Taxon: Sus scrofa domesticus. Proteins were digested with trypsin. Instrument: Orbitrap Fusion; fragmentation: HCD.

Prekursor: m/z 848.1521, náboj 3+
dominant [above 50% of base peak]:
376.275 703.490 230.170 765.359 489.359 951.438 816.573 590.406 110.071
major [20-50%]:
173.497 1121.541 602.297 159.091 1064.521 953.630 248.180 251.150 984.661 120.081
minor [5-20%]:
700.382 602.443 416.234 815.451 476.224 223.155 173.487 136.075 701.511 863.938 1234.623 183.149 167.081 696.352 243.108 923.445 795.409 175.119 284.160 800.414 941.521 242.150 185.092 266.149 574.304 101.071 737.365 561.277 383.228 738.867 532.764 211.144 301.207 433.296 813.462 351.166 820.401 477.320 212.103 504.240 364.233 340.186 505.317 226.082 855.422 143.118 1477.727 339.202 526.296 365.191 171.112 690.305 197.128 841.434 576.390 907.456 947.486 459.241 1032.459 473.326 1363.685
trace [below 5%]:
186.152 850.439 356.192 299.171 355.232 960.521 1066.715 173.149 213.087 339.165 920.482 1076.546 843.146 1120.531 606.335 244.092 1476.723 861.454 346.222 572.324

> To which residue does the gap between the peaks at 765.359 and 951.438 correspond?
Between the peaks lies a gap of 186.079, matching tryptophan (W), for which the residue mass is 186.079.

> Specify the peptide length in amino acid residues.
Residues: 18.

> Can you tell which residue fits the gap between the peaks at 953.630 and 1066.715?
gap=113.085; residue=leucine or isoleucine (L/I); residue mass=113.084

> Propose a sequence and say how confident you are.
[TMT6plex]-ADGEYWLGLQNLHLLTLK[TMT6plex] 0.99

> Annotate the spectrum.
101.071 → imm Q
110.071 → imm H
136.075 → imm Y
143.118 → int. LG-CO
159.091 → imm W
171.112 → int. LG
223.155 → int. LH-CO
230.170 → tag ion
242.150 → int. LQ
243.108 → int. QN
251.150 → int. LH
299.171 → int. GLQ
301.207 → b1+
356.192 → int. LQN
364.233 → int. LHL
365.191 → int. NLH
376.275 → y1+
416.234 → b2+
477.320 → y6++
489.359 → y2+
574.304 → a4+
590.406 → y3+
602.297 → b4+
703.490 → y4+
737.365 → a5+
765.359 → b5+
816.573 → y5+
855.422 → b13-NH3++
863.938 → b13++
920.482 → b14++
923.445 → a6+
951.438 → b6+
953.630 → y6+
1064.521 → b7+
1066.715 → y7+
1121.541 → b8+
1234.623 → b9+
1476.723 → b11+
1477.727 → b11+ isotope

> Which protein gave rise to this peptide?
Microfibril-associated glycoprotein 4 (A0A8D1KC06), residues 193 to 210 (shared; other genes: 10).

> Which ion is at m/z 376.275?
Identity of m/z 376.275: y1+ - the last residue (K), charge 1+.

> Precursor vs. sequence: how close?
We calculate m/z 848.1526, so the error is -0.6 ppm.